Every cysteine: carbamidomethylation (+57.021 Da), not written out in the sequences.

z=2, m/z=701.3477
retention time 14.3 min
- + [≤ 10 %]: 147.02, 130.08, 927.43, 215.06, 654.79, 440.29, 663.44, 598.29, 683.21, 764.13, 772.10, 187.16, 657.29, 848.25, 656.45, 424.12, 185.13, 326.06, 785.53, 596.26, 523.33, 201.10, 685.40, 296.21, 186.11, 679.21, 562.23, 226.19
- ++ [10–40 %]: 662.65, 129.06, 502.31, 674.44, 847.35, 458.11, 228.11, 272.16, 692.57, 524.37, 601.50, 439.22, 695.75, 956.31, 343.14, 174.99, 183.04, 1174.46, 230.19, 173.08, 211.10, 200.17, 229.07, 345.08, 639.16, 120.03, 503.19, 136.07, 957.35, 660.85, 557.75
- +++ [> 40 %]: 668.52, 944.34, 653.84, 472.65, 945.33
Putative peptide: LNDDPPSTSTLNK
Confidence: 0.99
Chemical formula: C58H96N16O24
From protein: Tonsoku-like protein (CG7457, Q9VSA4)
Organism: Drosophila melanogaster
Neutral mass: 1400.681 Da
Matched peaks: 129.06 [y1-18]; 147.02 [y1]; 200.17 [a2]; 211.10 [b2-17]; 228.11 [b2]; 326.06 [b3-17]; 343.14 [b3]; 424.12 [y8(2+)]; 458.11 [b4]; 472.65 [y9(2+)]; 562.23 [y5]; 847.35 [y8]; 848.25 [y8+i]; 927.43 [y9-17 or b9]; 944.34 [y9]; 945.33 [y9+i]; 1174.46 [y11]

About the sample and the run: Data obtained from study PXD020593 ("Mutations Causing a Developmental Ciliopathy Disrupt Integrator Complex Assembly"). The study covers Drosophila melanogaster and Homo sapiens. Sample details: strain: S2. Cleavage enzyme: trypsin. Acquisition instrument: Orbitrap Fusion. Fragments were measured at unit resolution, so match them within 0.5 m/z.